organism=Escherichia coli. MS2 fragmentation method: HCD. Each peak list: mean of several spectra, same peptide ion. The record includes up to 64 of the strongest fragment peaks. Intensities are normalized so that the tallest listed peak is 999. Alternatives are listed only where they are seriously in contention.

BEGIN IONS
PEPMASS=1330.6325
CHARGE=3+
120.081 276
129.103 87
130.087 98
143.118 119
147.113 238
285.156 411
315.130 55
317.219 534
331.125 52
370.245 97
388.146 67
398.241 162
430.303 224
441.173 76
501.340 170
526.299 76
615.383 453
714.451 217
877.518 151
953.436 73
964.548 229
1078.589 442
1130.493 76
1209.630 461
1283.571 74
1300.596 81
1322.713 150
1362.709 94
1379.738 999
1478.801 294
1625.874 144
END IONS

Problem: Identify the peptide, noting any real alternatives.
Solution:
#1 GINLQSGNDAC(cam)VAMADFAAGSQDAFVGLMNSYVNALGLK (confident, 99%)

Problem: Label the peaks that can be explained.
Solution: 147.113 = y1 +K, 317.219 = y3 +GL, 430.303 = y4 +L, 501.340 = y5 +A, 615.383 = y6 +N, 714.451 = y7 +V, 877.518 = y8 +Y, 964.548 = y9 +S, 1078.589 = y10 +N, 1209.630 = y11 +M, 1322.713 = y12 +L, 1379.738 = y13 +G, 1478.801 = y14 +V, 1625.874 = y15 +F, 285.156 = b3 +GIN, 398.241 = b4 +L, 526.299 = b5 +Q, 1130.493 = b11, 1300.596 = b13 +VA, 129.103 = y1-H2O, 130.087 = y1-NH3, 1362.709 = y13-NH3, 953.436 = b10-NH3, 1283.571 = b13-NH3, 143.118 = a2, 370.245 = a4, 315.130 = internal-QDA, 331.125 = internal-SQD, 388.146 = internal-GSQD, 120.081 = imm(F)

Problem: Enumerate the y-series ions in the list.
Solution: y1, y3, y4, y5, y6, y7, y8, y9, y10, y11, y12, y13, y14 and y15.

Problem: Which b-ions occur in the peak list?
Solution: b3, b4, b5, b11 and b13.

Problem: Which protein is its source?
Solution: D-alanyl-D-alanine carboxypeptidase DacA (dacA, P0AEB2), residues 134 to 172.